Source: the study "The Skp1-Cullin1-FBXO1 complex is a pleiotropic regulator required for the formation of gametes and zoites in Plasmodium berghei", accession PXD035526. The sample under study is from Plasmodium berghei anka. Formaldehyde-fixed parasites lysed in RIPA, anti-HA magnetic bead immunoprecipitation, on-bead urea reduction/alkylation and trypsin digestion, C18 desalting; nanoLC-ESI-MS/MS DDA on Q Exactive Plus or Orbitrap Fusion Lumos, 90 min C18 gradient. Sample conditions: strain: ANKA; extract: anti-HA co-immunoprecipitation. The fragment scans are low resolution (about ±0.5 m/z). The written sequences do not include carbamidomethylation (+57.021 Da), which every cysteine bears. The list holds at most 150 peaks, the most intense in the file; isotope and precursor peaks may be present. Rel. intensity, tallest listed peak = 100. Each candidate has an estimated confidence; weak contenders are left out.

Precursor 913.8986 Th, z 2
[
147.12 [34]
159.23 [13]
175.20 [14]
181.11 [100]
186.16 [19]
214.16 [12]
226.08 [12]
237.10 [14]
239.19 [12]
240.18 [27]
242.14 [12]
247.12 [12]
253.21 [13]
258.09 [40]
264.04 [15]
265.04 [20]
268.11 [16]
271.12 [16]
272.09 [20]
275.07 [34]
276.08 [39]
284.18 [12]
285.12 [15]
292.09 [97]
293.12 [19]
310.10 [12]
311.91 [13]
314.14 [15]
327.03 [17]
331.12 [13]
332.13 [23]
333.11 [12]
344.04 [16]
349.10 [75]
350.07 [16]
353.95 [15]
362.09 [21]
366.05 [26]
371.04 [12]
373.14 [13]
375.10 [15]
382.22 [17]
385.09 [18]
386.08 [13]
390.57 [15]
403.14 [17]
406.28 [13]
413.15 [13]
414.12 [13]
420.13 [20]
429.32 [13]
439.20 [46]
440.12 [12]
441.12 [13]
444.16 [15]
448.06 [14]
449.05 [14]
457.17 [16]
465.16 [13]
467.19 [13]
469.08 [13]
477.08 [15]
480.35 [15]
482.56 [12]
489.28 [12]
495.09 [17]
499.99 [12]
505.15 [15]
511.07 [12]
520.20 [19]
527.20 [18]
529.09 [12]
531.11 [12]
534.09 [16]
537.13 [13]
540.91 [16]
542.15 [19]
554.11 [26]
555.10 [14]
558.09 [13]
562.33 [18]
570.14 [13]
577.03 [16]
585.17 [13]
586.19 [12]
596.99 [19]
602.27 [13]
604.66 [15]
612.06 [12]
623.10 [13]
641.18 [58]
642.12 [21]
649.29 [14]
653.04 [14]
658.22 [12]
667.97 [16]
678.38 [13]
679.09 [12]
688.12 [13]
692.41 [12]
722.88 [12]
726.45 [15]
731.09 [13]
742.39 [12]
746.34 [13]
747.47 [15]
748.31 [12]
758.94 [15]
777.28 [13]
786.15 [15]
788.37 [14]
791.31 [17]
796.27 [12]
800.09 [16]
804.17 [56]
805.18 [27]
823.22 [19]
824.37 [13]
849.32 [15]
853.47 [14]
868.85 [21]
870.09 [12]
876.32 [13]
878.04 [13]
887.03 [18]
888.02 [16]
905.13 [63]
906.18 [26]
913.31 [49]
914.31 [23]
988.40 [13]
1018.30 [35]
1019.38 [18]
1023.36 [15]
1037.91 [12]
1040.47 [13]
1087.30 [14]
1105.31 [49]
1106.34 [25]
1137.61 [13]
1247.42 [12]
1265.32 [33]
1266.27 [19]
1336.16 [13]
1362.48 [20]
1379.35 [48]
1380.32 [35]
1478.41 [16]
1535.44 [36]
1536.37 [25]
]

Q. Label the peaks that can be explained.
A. y1 +K at 147.12 | y2 +E at 276.08 | y3 +Y at 439.20 | y4 +D at 554.11 | y5 +S at 641.18 | y6 +Y at 804.17 | y8 +LT at 1018.30 | y9 +S at 1105.31 | y10 +C at 1265.32 | y11 +N at 1379.35 | y12 +V at 1478.41 | y13 +G at 1535.44 | b2 +YQ at 292.09 | b3 +G at 349.10 | b4 +V at 448.06 | b9 at 1023.36 | b2-NH3 at 275.07 | b3-H2O at 331.12 | b3-NH3 at 332.13 | a2 at 264.04 | a4 at 420.13 | a5 at 534.09 | b3 13C at 350.07 | y3 13C at 440.12 | y5 13C at 642.12 | y6 13C at 805.18 | y8 13C at 1019.38 | y9 13C at 1106.34 | y10 13C at 1266.27 | y11 13C at 1380.32 | y13 13C at 1536.37

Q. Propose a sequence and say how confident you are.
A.
#1 YQGVNCSLTYSDYEK (prob. 0.99)

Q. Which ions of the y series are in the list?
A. y1, y2, y3, y4, y5, y6, y8, y9, y10, y11, y12 and y13.

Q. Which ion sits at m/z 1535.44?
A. The signal at m/z 1535.44 is annotated y13: the last 13 residues (GVNCSLTYSDYEK), charge 1+.

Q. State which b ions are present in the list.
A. b2, b3, b4 and b9.